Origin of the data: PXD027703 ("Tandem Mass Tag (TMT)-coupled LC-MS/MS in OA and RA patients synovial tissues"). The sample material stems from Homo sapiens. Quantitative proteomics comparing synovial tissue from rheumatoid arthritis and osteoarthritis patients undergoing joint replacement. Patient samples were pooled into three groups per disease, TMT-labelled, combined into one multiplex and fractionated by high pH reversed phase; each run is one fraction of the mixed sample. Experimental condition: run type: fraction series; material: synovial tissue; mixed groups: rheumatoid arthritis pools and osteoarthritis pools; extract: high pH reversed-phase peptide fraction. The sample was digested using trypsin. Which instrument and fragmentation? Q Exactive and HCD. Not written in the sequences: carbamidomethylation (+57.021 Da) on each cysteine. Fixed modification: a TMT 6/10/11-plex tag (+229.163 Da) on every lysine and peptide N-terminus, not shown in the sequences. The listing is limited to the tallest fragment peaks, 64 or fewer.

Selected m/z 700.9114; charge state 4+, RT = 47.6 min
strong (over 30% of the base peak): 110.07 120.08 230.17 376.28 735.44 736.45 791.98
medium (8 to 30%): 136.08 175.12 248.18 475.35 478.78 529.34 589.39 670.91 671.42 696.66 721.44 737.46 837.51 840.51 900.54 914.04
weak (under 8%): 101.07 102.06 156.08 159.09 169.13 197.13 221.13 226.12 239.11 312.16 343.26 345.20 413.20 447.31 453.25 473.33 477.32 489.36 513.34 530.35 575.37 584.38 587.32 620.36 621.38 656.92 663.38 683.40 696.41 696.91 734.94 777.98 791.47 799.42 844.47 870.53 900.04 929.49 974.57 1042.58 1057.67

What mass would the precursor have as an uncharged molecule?
Take the m/z, subtract 1.00728, multiply what remains by 4, and you get 2799.616 Da.

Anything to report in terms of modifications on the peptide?
No.

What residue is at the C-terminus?
Lysine (K)

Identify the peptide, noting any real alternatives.
DIEIKPSVELPFHTFNVK [99%]

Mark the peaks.
376.28 = y1; 475.35 = y2; 589.39 = y3; 736.45 = y4; 837.51 = y5; 974.57 = y6; 345.20 = b1; 587.32 = b3; 1057.67 = b5; 529.34 = b5^2+; 621.38 = b7^2+; 670.91 = b8^2+; 735.44 = b9^2+; 791.98 = b10^2+; 840.51 = b11^2+; 914.04 = b12^2+; 478.78 = y6-H2O^2+; 696.41 = precursor-H2O^4+; 696.66 = precursor-NH3^4+; 239.11 = internal HT; 413.20 = internal PSVE; 102.06 = immonium E; 110.07 = immonium H; 120.08 = immonium F; 230.17 = whole tag; 671.42 = b8^2+ isotope; 696.91 = precursor-NH3^4+ isotope

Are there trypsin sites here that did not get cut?
There are none.

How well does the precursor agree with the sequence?
The theoretical m/z is 700.9109, which gives an error of +0.8 ppm.

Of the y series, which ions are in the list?
y1, y2, y3, y4, y5 and y6.

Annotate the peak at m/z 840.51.
The peak at m/z 840.51 is assigned to b11^2+, which represents the first 11 residues (DIEIKPSVELP), charge 2+.